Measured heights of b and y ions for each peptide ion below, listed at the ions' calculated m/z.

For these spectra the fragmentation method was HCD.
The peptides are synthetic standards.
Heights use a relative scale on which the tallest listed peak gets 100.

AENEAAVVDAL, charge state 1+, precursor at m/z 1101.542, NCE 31
201.087   23 (b2)
315.130   100 (b3)
444.173   43 (b4)
515.210   45 (b5)
586.247   94 (b6)
685.315   43 (b7)

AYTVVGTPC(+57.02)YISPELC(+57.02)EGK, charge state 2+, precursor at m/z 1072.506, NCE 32
204.134   7 (y2)
235.108   20 (b2)
333.177   3 (y3)
336.155   45 (b3)
435.224   17 (b4)
493.208   23 (y4)
606.292   18 (y5)
692.361   2 (b7)
726.828   12 (y12²⁺)
735.334   3 (y6)
832.387   89 (y7)
919.419   72 (y8)
1032.503   20 (y9)
1195.566   17 (y10)
1355.597   9 (y11)
1452.650   100 (y12)
1553.697   10 (y13)
1610.719   32 (y14)
1709.787   10 (y15)

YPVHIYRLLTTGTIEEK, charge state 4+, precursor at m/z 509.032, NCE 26
147.113   10 (y1)
249.129   2 (b4²⁺)
259.645   10 (y4²⁺)
261.123   5 (b2)
276.155   16 (y2)
310.169   6 (y5²⁺)
360.192   1 (b3)
389.203   4 (y7²⁺)
405.198   21 (y3)
419.577   9 (b10³⁺)
453.259   3 (b11³⁺)
496.269   2 (y9²⁺)
497.251   7 (b4)
518.282   34 (y4)
521.795   3 (b8²⁺)
558.646   19 (y14³⁺)
578.337   10 (b9²⁺)
591.668   11 (y15³⁺)
610.335   5 (b5)
619.330   13 (y5)
624.019   100 (y16³⁺)
628.861   19 (b10²⁺)
676.351   24 (y6)
679.385   8 (b11²⁺)
707.896   24 (b12²⁺)
712.393   13 (y12²⁺)
758.420   25 (b13²⁺)
768.935   13 (y13²⁺)
777.399   5 (y7)
837.465   12 (y14²⁺)
878.447   2 (y8)
879.483   1 (b15²⁺)

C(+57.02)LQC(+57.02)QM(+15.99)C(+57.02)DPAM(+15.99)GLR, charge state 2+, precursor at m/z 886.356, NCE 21
175.119   34 (y1)
274.122   18 (b2)
288.203   3 (y2)
345.224   38 (y3)
402.181   46 (b3)
492.260   19 (y4)
562.211   19 (b4)
563.297   5 (y5)
660.350   100 (y6)
685.770   17 (y11²⁺)
690.270   20 (b5)
749.799   84 (y12²⁺)
775.377   24 (y7)
806.341   7 (y13²⁺)
837.305   16 (b6)
935.407   33 (y8)
997.336   7 (b7)
1082.443   35 (y9)
1112.363   54 (b8)
1210.501   25 (y10)
1280.453   7 (b10)
1370.532   52 (y11)
1427.488   13 (b11)
1498.591   11 (y12)
1597.594   15 (b13)

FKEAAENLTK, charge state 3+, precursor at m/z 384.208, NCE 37
147.113   63 (y1)
238.629   2 (b4²⁺)
248.160   100 (y2)
276.171   24 (b2)
361.245   23 (y3)
405.213   20 (b3)
475.287   20 (y4)
476.250   19 (b4)
502.275   2 (y9²⁺)
547.287   13 (b5)
604.330   9 (y5)
675.367   5 (y6)
676.330   3 (b6)
746.404   3 (y7)

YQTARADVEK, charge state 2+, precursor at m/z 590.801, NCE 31
147.113   98 (y1)
276.155   30 (y2)
292.129   40 (b2)
375.224   46 (y3)
403.693   15 (b7²⁺)
509.270   25 (y9²⁺)
806.379   100 (b7)
889.474   90 (y8)
905.448   55 (b8)
1034.490   83 (b9)

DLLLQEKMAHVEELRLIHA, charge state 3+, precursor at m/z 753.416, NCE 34
227.114   33 (y2)
229.118   100 (b2)
340.198   7 (y3)
342.202   48 (b3)
455.286   11 (b4)
590.313   7 (b10²⁺)
644.362   7 (y11²⁺)
722.467   15 (y6)
773.930   11 (y13²⁺)
838.451   26 (y14²⁺)
902.480   22 (y15²⁺)
903.483   7 (b15²⁺)
959.022   26 (y16²⁺)
960.025   11 (b16²⁺)
971.523   19 (b8)
980.552   33 (y8)
1015.564   15 (y17²⁺)
1042.560   7 (b9)
1079.621   22 (y9)
1216.680   11 (y10)
1287.717   11 (y11)

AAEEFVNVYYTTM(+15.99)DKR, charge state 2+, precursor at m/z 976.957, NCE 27
143.081   9 (b2)
175.119   11 (y1)
272.124   15 (b3)
303.214   41 (y2)
401.167   28 (b4)
418.241   4 (y3)
548.235   38 (b5)
565.276   3 (y4)
596.787   2 (y9²⁺)
647.304   28 (b6)
653.808   7 (y10²⁺)
666.324   14 (y5)
703.343   14 (y11²⁺)
761.346   20 (b7)
767.372   31 (y6)
776.877   17 (y12²⁺)
841.398   14 (y13²⁺)
860.415   35 (b8)
905.919   14 (y14²⁺)
930.435   44 (y7)
941.438   4 (y15²⁺)
1023.478   10 (b9)
1093.498   100 (y8)
1186.542   3 (b10)
1192.567   29 (y9)
1287.589   2 (b11)
1306.610   80 (y10)
1388.637   3 (b12)
1405.678   33 (y11)
1535.672   2 (b13)
1552.746   11 (y12)
1650.699   2 (b14)
1681.789   3 (y13)

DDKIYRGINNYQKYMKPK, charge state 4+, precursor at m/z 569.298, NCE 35
147.113   62 (y1)
231.061   15 (b2)
244.166   100 (y2)
333.686   10 (y5²⁺)
359.156   7 (b3)
372.261   18 (y3)
396.206   2 (b6²⁺)
397.733   8 (y6²⁺)
472.240   14 (b4)
481.259   7 (b8²⁺)
503.301   21 (y4)
538.280   19 (b9²⁺)
543.294   5 (y8²⁺)
547.296   5 (y13³⁺)
591.297   5 (b14³⁺)
595.302   36 (b10²⁺)
601.651   20 (y14³⁺)
639.345   26 (y15³⁺)
657.337   3 (y10²⁺)
666.364   37 (y5)
676.833   9 (b11²⁺)
677.675   3 (b16³⁺)
682.044   12 (y16³⁺)
740.863   4 (b12²⁺)
742.390   4 (y12²⁺)
794.459   19 (y6)
804.910   3 (b13²⁺)
886.442   3 (b14²⁺)
922.518   3 (y7)
961.510   3 (b8)
1189.596   3 (b10)

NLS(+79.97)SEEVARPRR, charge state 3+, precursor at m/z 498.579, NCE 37
175.119   100 (y1)
214.640   2 (y3²⁺)
228.134   12 (b2)
328.209   7 (y5²⁺)
377.743   21 (y6²⁺)
428.273   13 (y3)
442.265   25 (y7²⁺)
550.302   53 (y9²⁺)